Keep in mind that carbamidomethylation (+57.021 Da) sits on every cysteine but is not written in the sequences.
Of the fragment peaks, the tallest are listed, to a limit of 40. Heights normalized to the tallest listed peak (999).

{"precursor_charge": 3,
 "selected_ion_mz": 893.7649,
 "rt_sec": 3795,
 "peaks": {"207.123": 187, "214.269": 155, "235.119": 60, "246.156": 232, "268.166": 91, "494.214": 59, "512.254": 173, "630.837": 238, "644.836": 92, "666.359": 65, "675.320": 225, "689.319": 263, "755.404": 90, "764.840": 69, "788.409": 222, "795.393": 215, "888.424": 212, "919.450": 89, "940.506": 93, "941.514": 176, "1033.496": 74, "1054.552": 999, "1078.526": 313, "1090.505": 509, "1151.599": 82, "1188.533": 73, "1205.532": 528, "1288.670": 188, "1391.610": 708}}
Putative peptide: IADELREINPHWDGNMLYHEAR
Estimated confidence: near certain
Modifications: none
Precursor mass error: +2.6 ppm
Cleavages seen: 12 of 21
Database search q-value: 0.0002
Precursor neutral mass: 2678.273 Da
Peak annotations: PH-CO internal at 207.123, PH internal at 235.119, y2 at 246.156, y4 at 512.254, b11++ at 644.836, y5 at 675.320, y12++ at 764.840, y6 at 788.409, b13++ at 795.393, y7 at 919.450, b8 at 940.506, y8 at 1033.496, b9 at 1054.552, y9 at 1090.505, b10 at 1151.599, y10-NH3 at 1188.533, y10 at 1205.532, b11 at 1288.670, y11 at 1391.610

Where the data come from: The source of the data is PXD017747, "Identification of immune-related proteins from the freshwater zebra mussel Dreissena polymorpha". Organism(s): Dreissena polymorpha. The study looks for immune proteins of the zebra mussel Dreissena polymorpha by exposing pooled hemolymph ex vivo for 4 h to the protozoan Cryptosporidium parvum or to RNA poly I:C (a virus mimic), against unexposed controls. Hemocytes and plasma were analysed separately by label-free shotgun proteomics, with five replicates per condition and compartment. The digesting enzyme was trypsin. Instrument for these spectra: Q Exactive HF.